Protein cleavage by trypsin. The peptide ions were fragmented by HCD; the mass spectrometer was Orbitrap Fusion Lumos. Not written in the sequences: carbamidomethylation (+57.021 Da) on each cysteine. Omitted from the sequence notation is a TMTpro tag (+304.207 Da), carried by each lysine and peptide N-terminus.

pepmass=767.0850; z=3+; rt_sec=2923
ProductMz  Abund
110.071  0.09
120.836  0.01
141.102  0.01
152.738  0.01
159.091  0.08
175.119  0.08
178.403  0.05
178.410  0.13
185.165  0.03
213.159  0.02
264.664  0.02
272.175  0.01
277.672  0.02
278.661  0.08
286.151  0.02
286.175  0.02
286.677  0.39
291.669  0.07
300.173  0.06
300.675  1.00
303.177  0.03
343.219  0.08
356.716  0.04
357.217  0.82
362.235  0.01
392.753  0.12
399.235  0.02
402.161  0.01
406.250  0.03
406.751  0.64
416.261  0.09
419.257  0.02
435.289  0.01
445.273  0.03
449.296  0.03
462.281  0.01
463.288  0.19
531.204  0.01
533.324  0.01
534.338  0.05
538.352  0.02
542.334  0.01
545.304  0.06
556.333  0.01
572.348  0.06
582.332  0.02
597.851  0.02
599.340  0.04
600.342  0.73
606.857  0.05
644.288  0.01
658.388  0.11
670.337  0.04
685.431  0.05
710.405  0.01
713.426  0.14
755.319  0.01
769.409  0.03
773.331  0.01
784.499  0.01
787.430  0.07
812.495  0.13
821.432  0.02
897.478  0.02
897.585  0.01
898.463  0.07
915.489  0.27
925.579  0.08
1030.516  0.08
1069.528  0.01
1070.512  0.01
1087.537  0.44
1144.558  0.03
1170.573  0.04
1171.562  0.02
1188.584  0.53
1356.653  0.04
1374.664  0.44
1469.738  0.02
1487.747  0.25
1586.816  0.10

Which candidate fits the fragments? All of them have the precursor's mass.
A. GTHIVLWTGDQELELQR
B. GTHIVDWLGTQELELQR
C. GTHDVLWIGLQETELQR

A fits best. Tally of matched b and y ions: 24 for A, 18 for B and 8 for C.

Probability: 99%
Peak identities: 175.119 is y1; 303.177 is y2; 416.261 is y3; 545.304 is y4; 658.388 is y5; 787.430 is y6; 915.489 is y7; 1030.516 is y8; 1087.537 is y9; 1188.584 is y10; 1374.664 is y11; 1487.747 is y12; 1586.816 is y13; 362.235 is b1; 600.342 is b3; 300.675 is b3 2+; 713.426 is b4; 357.217 is b4 2+; 812.495 is b5; 406.751 is b5 2+; 925.579 is b6; 556.333 is b7 2+; 606.857 is b8 2+; 821.432 is b12 2+; 286.151 is y2-NH3; 399.235 is y3-NH3; 897.478 is y7-H2O; 898.463 is y7-NH3; 1069.528 is y9-H2O; 1070.512 is y9-NH3; 1170.573 is y10-H2O; 1171.562 is y10-NH3; 1356.653 is y11-H2O; 1469.738 is y12-H2O; 445.273 is b2-H2O; 582.332 is b3-H2O; 291.669 is b3-H2O 2+; 597.851 is b8-H2O 2+; 435.289 is a2; 572.348 is a3; 685.431 is a4; 784.499 is a5; 897.585 is a6; 185.165 is int. IV-CO; 213.159 is int. IV; 272.175 is int. LW-CO; 300.173 is int. LW; 402.161 is int. TGDQ; 110.071 is immonium H; 159.091 is immonium W